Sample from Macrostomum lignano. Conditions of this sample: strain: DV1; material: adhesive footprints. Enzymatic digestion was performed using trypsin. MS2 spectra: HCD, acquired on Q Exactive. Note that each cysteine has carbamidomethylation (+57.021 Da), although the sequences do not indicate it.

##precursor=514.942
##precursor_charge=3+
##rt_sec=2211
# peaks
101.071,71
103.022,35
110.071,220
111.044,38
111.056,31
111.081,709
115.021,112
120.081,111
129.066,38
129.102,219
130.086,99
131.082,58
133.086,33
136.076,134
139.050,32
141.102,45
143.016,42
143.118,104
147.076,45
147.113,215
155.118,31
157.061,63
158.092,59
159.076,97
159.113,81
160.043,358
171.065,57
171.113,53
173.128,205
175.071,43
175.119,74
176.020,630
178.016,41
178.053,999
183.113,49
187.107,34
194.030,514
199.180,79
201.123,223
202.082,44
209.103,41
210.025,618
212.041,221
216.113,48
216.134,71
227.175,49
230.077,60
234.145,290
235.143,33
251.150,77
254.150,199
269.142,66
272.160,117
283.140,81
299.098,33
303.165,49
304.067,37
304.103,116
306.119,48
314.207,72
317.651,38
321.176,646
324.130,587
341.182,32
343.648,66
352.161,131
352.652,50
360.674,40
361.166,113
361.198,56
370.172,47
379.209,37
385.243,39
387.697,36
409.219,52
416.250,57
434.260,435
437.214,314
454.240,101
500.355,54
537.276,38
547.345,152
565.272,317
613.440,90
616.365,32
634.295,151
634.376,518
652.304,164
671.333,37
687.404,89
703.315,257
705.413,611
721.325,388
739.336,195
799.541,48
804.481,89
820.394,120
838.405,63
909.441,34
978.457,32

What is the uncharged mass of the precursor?
From (m/z − 1.00728) × 3 we get 1541.804 Da.

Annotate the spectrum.
147.11: y1
234.15: y2
321.18: y3
434.26: y4
547.35: y5
634.38: y6
705.41: y7
804.48: y8
324.13: b3
437.21: b4
565.27: b5
283.14: b5^2+
652.30: b6
739.34: b7
370.17: b7^2+
838.41: b8
909.44: b9
129.10: y1-18
130.09: y1-17
216.13: y2-18
303.17: y3-18
416.25: y4-18
616.37: y6-18
687.40: y7-18
306.12: b3-18
634.30: b6-18
317.65: b6-18^2+
721.33: b7-18
361.17: b7-18^2+
820.39: b8-18
978.46: b10-18
159.08: a2
409.22: a4
537.28: a5
143.12: internal-VA-28
147.08: internal-SS-28
157.06: internal-SS-18
159.11: internal-SV-28
171.11: internal-VA
173.13: internal-SL-28
175.07: internal-SS
183.11: internal-SL-18
187.11: internal-SV
199.18: internal-LL-28
201.12: internal-SL
209.10: internal-AH
227.18: internal-LL
251.15: internal-HL
254.15: internal-ASL-18
272.16: internal-ASL
314.21: internal-SLL
379.21: internal-HLQ
385.24: internal-ASLL
101.07: imm(Q)
110.07: imm(H)

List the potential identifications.
DAHLQSSVASLLSSK (prob. 99%)

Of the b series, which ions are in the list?
b3, b4, b5, b6, b7, b8 and b9.

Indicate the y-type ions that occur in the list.
y1, y2, y3, y4, y5, y6, y7 and y8.

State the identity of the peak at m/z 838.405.
m/z 838.405 = b8; the first 8 residues (DAHLQSSV), charge 1+.